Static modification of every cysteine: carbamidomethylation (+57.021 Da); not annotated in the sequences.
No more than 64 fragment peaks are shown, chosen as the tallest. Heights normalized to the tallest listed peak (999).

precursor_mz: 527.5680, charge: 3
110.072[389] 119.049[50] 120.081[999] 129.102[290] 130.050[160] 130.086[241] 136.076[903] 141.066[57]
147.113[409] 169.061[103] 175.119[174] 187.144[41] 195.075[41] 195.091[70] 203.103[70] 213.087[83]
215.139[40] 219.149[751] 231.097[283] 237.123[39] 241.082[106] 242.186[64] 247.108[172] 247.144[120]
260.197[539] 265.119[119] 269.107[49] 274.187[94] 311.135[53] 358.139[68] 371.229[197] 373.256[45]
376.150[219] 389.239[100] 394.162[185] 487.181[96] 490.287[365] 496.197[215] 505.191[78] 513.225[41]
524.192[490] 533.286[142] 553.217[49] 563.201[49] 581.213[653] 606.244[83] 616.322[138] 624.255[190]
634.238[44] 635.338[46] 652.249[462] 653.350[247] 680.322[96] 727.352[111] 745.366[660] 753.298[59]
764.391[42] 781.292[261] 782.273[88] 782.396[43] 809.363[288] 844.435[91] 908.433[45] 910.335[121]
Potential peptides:
1. EGSMHGAEEYTEIK | high, 90%
Modified residues: none
Elemental formula: C66H101N17O26S
Theoretical neutral mass: 1579.6824 Da
Precursor error: -0.2 ppm
Share of listed intensity explained: 57%
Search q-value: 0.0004
Observed mass: 1579.682 Da
Order not shown by the fragments: E1-E8
Fragment assignments:
136.076 imm(Y)
581.213 b6-H2O
260.197 y2
524.192 b5-H2O
652.249 b7-H2O
147.113 y1
110.072 imm(H)
490.287 y4
129.102 y1-H2O
231.097 internal TE
781.292 b8-H2O
653.350 y5
130.086 y1-NH3
376.150 internal EYT-H2O
371.229 y3-H2O
394.162 internal EYT
247.108 internal YT-H2O
910.335 b9-H2O
265.119 internal YT
169.061 b2-H2O
389.239 y3
213.087 internal TE-H2O
203.103 internal TE-CO
242.186 y2-H2O
269.107 internal MH
635.338 y5-H2O
782.396 y6
237.123 internal YT-CO

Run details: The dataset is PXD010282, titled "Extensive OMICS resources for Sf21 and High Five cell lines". The study covers Spodoptera frugiperda and Trichoplusia ni. Digested with trypsin. Fragment peaks have been charge-reduced to 1+ wherever their charge could be determined.